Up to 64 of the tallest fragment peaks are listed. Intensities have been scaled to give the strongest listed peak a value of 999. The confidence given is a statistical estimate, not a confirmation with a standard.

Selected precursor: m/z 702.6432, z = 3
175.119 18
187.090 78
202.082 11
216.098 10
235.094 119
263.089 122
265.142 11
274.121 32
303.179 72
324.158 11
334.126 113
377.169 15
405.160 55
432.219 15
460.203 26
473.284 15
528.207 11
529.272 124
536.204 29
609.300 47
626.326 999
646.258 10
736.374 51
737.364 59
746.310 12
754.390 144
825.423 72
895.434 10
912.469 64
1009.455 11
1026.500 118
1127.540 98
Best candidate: MMAAMSNNQTNSAQPPEQR
Match confidence: very strong
Share of listed intensity explained: 94%
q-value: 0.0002
Protein: Ubiquilin-4 (LOC113503585, A0A7E5WL69)
Species: Trichoplusia ni
Order not fixed by the main ion series: S6-Q9
Assignments:
175.119 18 y1
187.090 78 unassigned
202.082 11 internal SN
216.098 10 internal TN
235.094 119 a2
263.089 122 b2
265.142 11 y4++
274.121 32 internal MAA
303.179 72 y2
324.158 11 internal PPE
334.126 113 b3
377.169 15 a4
405.160 55 b4
432.219 15 y3
460.203 26 unassigned
473.284 15 unassigned
528.207 11 unassigned
529.272 124 y4
536.204 29 b5
609.300 47 y5-NH3
626.326 999 y5
646.258 10 unassigned
736.374 51 y6-H2O
737.364 59 y6-NH3
746.310 12 unassigned
754.390 144 y6
825.423 72 y7
895.434 10 y8-NH3
912.469 64 y8
1009.455 11 y9-NH3
1026.500 118 y9
1127.540 98 y10

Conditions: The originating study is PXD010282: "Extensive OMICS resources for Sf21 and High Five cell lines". Species in the dataset: Spodoptera frugiperda and Trichoplusia ni. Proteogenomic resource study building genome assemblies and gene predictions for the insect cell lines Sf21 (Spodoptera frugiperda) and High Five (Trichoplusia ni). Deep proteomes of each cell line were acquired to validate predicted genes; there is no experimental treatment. Experimental condition: strain: High Five; material: cells; extract: tryptic peptides, high pH reversed-phase prefractionated; method: MaxQuant Andromeda peak list, HCD FTMS. Protease: trypsin. Processing: isotope clusters collapsed and converted to charge 1; other peaks left as measured.